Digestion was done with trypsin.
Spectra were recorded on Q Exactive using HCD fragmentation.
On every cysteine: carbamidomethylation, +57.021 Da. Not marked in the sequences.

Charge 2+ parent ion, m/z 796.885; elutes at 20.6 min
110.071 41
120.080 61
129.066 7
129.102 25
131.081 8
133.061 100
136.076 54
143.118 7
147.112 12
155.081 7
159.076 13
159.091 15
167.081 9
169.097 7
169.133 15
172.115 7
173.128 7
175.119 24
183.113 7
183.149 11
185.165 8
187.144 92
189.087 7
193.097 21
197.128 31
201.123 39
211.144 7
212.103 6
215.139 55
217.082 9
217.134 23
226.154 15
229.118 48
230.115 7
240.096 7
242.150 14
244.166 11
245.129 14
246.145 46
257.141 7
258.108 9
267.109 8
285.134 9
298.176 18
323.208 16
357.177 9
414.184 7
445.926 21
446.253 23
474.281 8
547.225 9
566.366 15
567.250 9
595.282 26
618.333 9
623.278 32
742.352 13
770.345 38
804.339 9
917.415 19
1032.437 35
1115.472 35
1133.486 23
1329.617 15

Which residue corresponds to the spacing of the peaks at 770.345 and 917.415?
The gap is 147.070, which matches phenylalanine (F), residue mass 147.068.

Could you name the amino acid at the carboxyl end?
The residue is asparagine (N).

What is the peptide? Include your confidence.
VEQEHFFDTLTLN (99%)

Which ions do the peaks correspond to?
110.071 immonium H, 120.080 immonium F, 133.061 y1, 187.144 int TL-CO, 189.087 int DT-CO, 197.128 int TL-H2O, 201.123 a2, 215.139 int TL, 217.082 int DT, 229.118 b2, 230.115 int EQ-CO, 240.096 int EQ-H2O, 246.145 y2, 257.141 int HF-CO, 258.108 int EQ, 267.109 int EH, 285.134 int HF, 357.177 b3, 567.250 b9^2, 595.282 a5, 623.278 b5, 742.352 a6, 770.345 b6, 917.415 b7, 1032.437 b8, 1115.472 b9-H2O, 1133.486 b9, 1329.617 b11-H2O

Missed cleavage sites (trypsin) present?
It has none.

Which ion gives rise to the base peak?
The ion y1 accounts for m/z 133.061: the last residue (N), charge 1+.

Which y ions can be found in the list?
y1 and y2.

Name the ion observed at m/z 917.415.
The m/z 917.415 peak is b7, meaning the first 7 residues (VEQEHFF), charge 1+.